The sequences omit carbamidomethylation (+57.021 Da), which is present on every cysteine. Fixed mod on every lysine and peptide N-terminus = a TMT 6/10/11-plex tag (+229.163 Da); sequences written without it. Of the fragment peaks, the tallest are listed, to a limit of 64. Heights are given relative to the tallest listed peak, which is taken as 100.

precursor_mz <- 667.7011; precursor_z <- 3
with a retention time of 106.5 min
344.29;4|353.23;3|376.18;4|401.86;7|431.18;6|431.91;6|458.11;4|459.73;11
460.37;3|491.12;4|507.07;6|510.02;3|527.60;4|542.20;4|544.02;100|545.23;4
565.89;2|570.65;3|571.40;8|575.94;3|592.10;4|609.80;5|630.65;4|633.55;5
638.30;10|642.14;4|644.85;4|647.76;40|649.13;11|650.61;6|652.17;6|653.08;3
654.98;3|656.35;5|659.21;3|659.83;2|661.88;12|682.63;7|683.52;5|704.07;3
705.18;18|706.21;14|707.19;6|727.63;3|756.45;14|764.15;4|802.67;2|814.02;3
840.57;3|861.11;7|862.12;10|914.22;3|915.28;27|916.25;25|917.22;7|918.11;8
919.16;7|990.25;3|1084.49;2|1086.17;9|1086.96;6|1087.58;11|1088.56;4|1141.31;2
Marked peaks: 459.73 (y8^2) | 544.02 (y10^2) | 592.10 (b3) | 647.76 (b11^2) | 649.13 (y12^2) | 661.88 (precursor-H2O^3) | 705.18 (b4 or y13^2) | 764.15 (y6) | 861.11 (y7) | 915.28 (b6) | 918.11 (y8) | 1086.17 (y10)
Possible identities:
1) FQSLPLPAGPGTFHFR 99%
Mods: only the fixed ones
Formula: C93[13C]4H142N23[15N]O22
Bonds covered: 7 of 15
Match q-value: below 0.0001
Protein: Seizure protein 6 (Sez6, Q7TSK2)
Residues: 331-346
Species: Mus musculus
Observed mass: 2000.081 Da

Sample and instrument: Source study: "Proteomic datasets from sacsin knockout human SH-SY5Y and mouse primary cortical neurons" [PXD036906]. Species of origin: Mus musculus. Proteins were subjected to digestion with trypsin. The fragments were produced by CID. Fragment masses are of low resolution, good to about 0.5 m/z.